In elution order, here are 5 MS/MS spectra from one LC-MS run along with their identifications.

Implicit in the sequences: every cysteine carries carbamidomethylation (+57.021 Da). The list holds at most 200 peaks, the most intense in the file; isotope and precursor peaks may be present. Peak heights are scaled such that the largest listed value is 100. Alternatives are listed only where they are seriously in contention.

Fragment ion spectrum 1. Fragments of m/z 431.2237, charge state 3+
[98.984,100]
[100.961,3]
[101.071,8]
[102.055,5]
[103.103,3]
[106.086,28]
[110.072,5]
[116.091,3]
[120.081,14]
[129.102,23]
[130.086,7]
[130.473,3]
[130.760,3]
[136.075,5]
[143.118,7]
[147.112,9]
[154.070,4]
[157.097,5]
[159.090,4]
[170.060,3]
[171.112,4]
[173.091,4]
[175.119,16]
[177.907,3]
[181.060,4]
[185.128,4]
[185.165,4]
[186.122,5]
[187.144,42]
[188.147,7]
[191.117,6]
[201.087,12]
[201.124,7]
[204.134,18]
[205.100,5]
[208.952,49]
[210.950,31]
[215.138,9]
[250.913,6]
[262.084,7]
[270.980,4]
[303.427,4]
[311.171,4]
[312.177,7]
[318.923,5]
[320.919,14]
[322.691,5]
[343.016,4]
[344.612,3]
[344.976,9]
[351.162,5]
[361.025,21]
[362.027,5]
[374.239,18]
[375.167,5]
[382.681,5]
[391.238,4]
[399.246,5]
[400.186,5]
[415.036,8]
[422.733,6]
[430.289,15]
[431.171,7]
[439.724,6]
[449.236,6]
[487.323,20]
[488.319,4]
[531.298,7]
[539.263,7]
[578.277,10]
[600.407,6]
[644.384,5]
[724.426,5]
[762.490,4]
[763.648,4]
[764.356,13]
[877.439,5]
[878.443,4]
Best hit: TLAELWEHHR, confident, 99%
Modified residues: none | Calculated mass: 1290.6469 Da | Share of listed intensity explained: 19% | Stretches of unproven order: T1-L2, A3-E4
Peaks accounted for:
- y1, 175.119
- y2, 312.177
- y3, 449.236
- y4, 578.277
- y5, 764.356
- y5^2, 382.681
- y6, 877.439
- y8^2, 539.263
- b2, 215.138
- a2, 187.144
- Imm-E, 102.055
- Imm-H, 110.072
- Imm-W, 159.090
- a2 M+1, 188.147
- y6 M+1, 878.443

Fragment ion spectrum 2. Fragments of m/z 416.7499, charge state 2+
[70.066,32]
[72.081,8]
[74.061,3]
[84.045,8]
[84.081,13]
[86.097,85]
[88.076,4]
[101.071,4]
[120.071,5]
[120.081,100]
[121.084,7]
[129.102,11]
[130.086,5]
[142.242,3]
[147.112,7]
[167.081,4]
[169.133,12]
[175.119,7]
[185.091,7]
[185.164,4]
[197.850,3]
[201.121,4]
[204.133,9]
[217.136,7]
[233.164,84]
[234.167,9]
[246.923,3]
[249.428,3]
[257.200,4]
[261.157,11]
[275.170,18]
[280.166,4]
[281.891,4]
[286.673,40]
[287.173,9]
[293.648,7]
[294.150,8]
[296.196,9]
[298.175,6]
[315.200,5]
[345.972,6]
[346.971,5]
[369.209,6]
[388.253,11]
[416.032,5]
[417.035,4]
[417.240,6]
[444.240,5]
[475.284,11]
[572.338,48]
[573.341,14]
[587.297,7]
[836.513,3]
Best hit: FLPSIAGK, confident, 99%
Modified residues: none | Calculated mass: 831.4854 Da | Share of listed intensity explained: 78% | Stretches of unproven order: F1-L2
Peaks accounted for:
- y1, 147.112
- y2, 204.133
- y3, 275.170
- y4, 388.253
- y5, 475.284
- y6, 572.338
- y6^2, 286.673
- b2, 261.157
- y1-H2O, 129.102
- y1-NH3, 130.086
- a2, 233.164
- internal PS-H2O, 167.081
- internal PS, 185.091
- internal SI, 201.121
- internal LPS-H2O, 280.166
- internal LPS, 298.175
- internal PSIA, 369.209
- Imm-P, 70.066
- Imm-K-NH3, 84.081
- Imm-L/I, 86.097
- Imm-F, 120.081
- Imm-F M+1, 121.084
- a2 M+1, 234.167
- y6^2 M+1, 287.173
- y6 M+1, 573.341

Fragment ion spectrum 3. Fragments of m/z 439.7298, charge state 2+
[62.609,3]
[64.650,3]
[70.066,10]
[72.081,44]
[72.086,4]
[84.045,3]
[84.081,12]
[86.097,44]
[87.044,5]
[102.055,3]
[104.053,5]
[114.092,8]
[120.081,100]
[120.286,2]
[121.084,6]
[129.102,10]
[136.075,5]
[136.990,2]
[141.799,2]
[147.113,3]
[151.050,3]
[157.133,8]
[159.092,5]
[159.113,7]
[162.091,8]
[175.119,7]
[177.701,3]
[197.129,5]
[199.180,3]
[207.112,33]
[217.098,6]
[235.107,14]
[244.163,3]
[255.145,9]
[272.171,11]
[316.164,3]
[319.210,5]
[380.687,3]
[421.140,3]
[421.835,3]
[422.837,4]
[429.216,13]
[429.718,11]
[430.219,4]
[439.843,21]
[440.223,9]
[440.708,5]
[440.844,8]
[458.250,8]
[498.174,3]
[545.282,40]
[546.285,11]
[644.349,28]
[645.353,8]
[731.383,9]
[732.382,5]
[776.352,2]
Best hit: FSVSWPR, confident, 99%
Modified residues: none | Calculated mass: 877.4446 Da | Share of listed intensity explained: 59% | Stretches of unproven order: none
Peaks accounted for:
- y1, 175.119
- y2, 272.171
- y3, 458.250
- y4, 545.282
- y5, 644.349
- y6, 731.383
- b2, 235.107
- y2-NH3, 255.145
- b2-H2O, 217.098
- b3-H2O, 316.164
- a2, 207.112
- Imm-P, 70.066
- Imm-V, 72.081
- Imm-F, 120.081
- Imm-W, 159.092
- Imm-F M+1, 121.084
- y4 M+1, 546.285
- y5 M+1, 645.353
- y6 M+1, 732.382

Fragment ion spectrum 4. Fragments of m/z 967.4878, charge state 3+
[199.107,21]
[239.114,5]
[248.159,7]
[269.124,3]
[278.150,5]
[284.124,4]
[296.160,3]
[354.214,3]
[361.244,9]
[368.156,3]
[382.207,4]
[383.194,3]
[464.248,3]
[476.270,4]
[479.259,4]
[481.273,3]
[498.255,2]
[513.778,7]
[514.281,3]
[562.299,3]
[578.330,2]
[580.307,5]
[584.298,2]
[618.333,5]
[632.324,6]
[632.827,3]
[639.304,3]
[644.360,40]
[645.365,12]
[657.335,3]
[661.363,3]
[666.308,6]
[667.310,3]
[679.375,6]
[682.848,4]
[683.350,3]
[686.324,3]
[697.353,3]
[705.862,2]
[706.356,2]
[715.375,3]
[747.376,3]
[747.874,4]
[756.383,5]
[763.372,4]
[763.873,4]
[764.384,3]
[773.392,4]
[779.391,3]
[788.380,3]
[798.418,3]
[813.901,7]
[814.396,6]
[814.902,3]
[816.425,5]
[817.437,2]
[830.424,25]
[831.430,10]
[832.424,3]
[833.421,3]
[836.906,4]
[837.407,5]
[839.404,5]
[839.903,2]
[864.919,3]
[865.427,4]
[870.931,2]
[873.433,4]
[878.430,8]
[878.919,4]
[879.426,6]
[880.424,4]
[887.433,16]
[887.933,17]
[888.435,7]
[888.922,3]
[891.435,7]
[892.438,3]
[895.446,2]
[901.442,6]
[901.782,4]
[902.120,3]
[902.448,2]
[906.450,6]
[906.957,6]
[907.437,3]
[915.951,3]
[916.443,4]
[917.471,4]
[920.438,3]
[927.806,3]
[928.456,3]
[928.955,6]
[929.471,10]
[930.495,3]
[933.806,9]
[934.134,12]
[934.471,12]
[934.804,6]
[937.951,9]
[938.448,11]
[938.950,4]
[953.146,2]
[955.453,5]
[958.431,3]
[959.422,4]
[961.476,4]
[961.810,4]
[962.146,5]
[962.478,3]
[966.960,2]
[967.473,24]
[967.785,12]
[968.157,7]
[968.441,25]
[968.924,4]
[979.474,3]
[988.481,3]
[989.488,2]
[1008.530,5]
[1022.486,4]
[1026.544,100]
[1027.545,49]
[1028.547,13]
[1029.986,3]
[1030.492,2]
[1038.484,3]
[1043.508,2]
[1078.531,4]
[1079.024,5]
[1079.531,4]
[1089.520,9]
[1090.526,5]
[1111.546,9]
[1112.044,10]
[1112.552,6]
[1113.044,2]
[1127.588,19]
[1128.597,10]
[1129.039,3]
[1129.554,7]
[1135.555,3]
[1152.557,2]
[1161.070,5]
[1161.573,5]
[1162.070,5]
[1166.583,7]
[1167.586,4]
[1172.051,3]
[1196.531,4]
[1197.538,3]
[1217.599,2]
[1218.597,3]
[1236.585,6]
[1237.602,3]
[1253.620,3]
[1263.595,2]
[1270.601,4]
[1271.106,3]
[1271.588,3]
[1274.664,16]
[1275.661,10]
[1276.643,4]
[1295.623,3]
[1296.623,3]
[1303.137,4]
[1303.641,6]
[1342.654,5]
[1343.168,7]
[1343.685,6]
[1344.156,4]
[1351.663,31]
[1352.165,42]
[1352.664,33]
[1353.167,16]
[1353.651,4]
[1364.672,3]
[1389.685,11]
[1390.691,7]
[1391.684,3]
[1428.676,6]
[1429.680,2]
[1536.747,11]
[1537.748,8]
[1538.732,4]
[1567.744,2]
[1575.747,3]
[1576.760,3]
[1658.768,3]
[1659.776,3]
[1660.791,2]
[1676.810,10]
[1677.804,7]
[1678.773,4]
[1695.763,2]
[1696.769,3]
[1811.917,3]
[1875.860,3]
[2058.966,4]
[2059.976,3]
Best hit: TPPGNIVHTGDFKFDFTPVGEPADLTK, confident, 99%
Modified residues: none | Calculated mass: 2899.4392 Da | Share of listed intensity explained: 68% | Stretches of unproven order: G4-N5, G10-D11, P18-V19, P22-A23, T26-K27
Peaks accounted for:
- y2, 248.159
- y3, 361.244
- y4, 476.270
- y6, 644.360
- y7, 773.392
- y8, 830.424
- y10, 1026.544
- y10^2, 513.778
- y11, 1127.588
- y12, 1274.664
- y13, 1389.685
- y14, 1536.747
- y16, 1811.917
- y16^2, 906.450
- y20^2, 1111.546
- y21^2, 1161.070
- y22^2, 1217.599
- y24^2, 1303.137
- y25^2, 1351.663
- y26^3, 933.806
- b2, 199.107
- b3, 296.160
- b6, 580.307
- b7, 679.375
- b8, 816.425
- b9, 917.471
- b11, 1089.520
- b12, 1236.585
- b13, 1364.672
- b13^2, 682.848
- b14^2, 756.383
- b15^2, 813.901
- b16^2, 887.433
- b17^2, 937.951
- b21^2, 1129.039
- b24^2, 1270.601
- y10-H2O, 1008.530
- y17-NH3^2, 955.453
- y21-NH3^2, 1152.557
- y25-H2O^2, 1342.654
- b3-H2O, 278.150
- b6-H2O, 562.299
- b7-H2O, 661.363
- b8-H2O, 798.418
- b12-H2O, 1218.597
- b14-H2O^2, 747.376
- b14-NH3^2, 747.874
- b16-H2O^2, 878.430
- b16-NH3^2, 878.919
- b17-H2O^2, 928.955
- parent-H2O^3, 961.476
- internal HT, 239.114
- internal PGN, 269.124
- internal GEP, 284.124
- internal PGNI, 382.207
- internal PVGE, 383.194
- internal PPGNI, 479.259
- internal PGNIV, 481.273
- internal PADLT, 498.255
- internal PPGNIV, 578.330
- internal PGNIVH, 618.333
- y10^2 M+1, 514.281
- y6 M+1, 645.365
- b13^2 M+1, 683.350
- b15^2 M+1, 814.396
- b15^2 M+2, 814.902
- y8 M+1, 831.430
- b16-NH3^2 M+1, 879.426
- b16^2 M+1, 887.933
- b16^2 M+2, 888.435
- y16^2 M+1, 906.957
- y26^3 M+1, 934.134
- y26^3 M+2, 934.471
- y26^3 M+3, 934.804
- b17^2 M+1, 938.448
- b17^2 M+2, 938.950
- parent-H2O^3 M+1, 961.810
- parent-H2O^3 M+2, 962.146
- parent-H2O^3 M+3, 962.478
- y10 M+1, 1027.545
- y10 M+2, 1028.547
- b11 M+1, 1090.526
- y20^2 M+1, 1112.044
- y20^2 M+2, 1112.552
- y20^2 M+3, 1113.044
- y11 M+1, 1128.597
- y21^2 M+1, 1161.573
- y21^2 M+2, 1162.070
- b24^2 M+1, 1271.106
- y12 M+1, 1275.661
- y24^2 M+1, 1303.641
- y25^2 M+1, 1352.165
- y25^2 M+2, 1352.664
- y25^2 M+3, 1353.167
- y13 M+1, 1390.691
- y13 M+2, 1391.684
- y14 M+1, 1537.748

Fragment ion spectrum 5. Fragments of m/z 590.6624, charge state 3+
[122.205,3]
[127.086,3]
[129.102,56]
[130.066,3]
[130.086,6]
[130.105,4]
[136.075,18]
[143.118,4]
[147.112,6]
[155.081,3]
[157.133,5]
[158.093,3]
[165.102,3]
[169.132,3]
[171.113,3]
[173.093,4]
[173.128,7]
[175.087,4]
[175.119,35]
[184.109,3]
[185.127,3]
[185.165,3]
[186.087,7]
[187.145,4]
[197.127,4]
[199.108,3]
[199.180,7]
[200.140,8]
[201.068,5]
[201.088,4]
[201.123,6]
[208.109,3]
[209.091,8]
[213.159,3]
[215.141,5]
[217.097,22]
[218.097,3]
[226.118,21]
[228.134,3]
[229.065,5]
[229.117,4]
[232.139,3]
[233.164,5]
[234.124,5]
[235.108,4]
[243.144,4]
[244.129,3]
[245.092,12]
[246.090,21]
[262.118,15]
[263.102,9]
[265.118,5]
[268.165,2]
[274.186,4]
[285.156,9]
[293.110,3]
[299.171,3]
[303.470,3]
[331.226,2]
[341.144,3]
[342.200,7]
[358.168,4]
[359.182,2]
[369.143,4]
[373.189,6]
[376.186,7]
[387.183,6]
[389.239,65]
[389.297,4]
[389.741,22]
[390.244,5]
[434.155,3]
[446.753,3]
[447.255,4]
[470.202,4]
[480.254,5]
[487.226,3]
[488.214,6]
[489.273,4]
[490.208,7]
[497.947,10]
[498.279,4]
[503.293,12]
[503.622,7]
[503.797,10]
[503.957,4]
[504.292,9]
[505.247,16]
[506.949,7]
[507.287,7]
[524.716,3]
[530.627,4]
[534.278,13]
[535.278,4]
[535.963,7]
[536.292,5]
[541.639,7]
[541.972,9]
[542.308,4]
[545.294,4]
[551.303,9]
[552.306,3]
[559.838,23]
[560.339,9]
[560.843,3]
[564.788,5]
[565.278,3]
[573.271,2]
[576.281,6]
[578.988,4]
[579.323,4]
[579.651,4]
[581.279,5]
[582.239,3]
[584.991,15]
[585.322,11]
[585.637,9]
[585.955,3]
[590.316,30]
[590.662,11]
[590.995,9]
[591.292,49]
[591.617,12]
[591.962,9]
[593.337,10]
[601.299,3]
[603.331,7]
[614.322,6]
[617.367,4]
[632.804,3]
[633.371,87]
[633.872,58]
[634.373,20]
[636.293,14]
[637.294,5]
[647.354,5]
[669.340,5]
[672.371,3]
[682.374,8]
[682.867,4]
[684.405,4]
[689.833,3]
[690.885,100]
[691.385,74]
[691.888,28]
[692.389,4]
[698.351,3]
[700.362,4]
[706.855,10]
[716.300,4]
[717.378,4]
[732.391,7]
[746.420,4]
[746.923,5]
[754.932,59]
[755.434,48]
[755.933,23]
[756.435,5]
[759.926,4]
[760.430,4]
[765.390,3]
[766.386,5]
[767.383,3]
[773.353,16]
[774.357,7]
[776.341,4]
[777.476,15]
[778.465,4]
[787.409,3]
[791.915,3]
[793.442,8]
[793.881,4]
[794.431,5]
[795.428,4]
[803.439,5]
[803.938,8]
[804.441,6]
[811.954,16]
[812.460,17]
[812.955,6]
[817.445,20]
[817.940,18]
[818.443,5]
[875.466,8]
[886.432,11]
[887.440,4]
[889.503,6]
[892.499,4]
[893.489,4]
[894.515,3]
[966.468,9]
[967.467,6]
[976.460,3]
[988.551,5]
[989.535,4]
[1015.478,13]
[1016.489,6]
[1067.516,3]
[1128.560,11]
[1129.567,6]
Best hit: FNKDFLIDLIGYRR, confident, 99%
Modified residues: none | Calculated mass: 1768.9624 Da | Share of listed intensity explained: 54% | Stretches of unproven order: G11-R13
Peaks accounted for:
- y1, 175.119
- y4, 551.303
- y6, 777.476
- y6^2, 389.239
- y7, 892.499
- y7^2, 446.753
- y8^2, 503.293
- y9^2, 559.838
- y10^2, 633.371
- y11^2, 690.885
- y12^2, 754.932
- y12^3, 503.622
- y13^2, 811.954
- y13^3, 541.639
- b2, 262.118
- b6, 765.390
- y1-NH3, 158.093
- y4-NH3, 534.278
- y7-NH3, 875.466
- y8-NH3, 988.551
- y11-NH3^2, 682.374
- y12-NH3^2, 746.420
- y13-NH3^2, 803.439
- b2-NH3, 245.092
- b3-NH3, 373.189
- b4-H2O, 487.226
- b4-NH3, 488.214
- a2, 234.124
- parent-NH3^3, 584.991
- parent^3, 590.662
- internal IG-CO, 143.118
- internal IG, 171.113
- internal ID-CO, 201.123
- internal ID, 229.117
- internal DF-CO, 235.108
- internal NK, 243.144
- internal KD, 244.129
- internal DF, 263.102
- internal LID, 342.200
- internal DFL, 376.186
- internal DFLI, 489.273
- Imm-Y, 136.075
- y6^2 M+1, 389.741
- y6^2 M+2, 390.244
- y8^2 M+1, 503.797
- y12^3 M+1, 503.957
- y4-NH3 M+1, 535.278
- y13^3 M+1, 541.972
- y13^3 M+2, 542.308
- y4 M+1, 552.306
- y9^2 M+1, 560.339
- y9^2 M+2, 560.843
- parent-NH3^3 M+1, 585.322
- parent^3 M+1, 590.995
- y10^2 M+1, 633.872
- y10^2 M+2, 634.373
- y11^2 M+1, 691.385
- y11^2 M+2, 691.888
- y11^2 M+3, 692.389
- y12-NH3^2 M+1, 746.923
- y12^2 M+1, 755.434
- y12^2 M+2, 755.933
- y12^2 M+3, 756.435
- y13-NH3^2 M+1, 803.938
- y13-NH3^2 M+2, 804.441
- y13^2 M+1, 812.460
- y13^2 M+2, 812.955
Likely co-fragmented peptide: MNIGQVLELHMGMAAR [z=3] - b2 246.090, y6 636.293, y7 773.353, y8 886.432, y9 1015.478, y10 1128.560

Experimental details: The sample derives from Bacillus atrophaeus ATCC 9372. Recorded for this sample: strain: ATCC 9372; material: spores; extract: SDS-PAGE single band, trypsin digest. Peptides were generated by digestion with trypsin. MS/MS acquired on Q Exactive HF.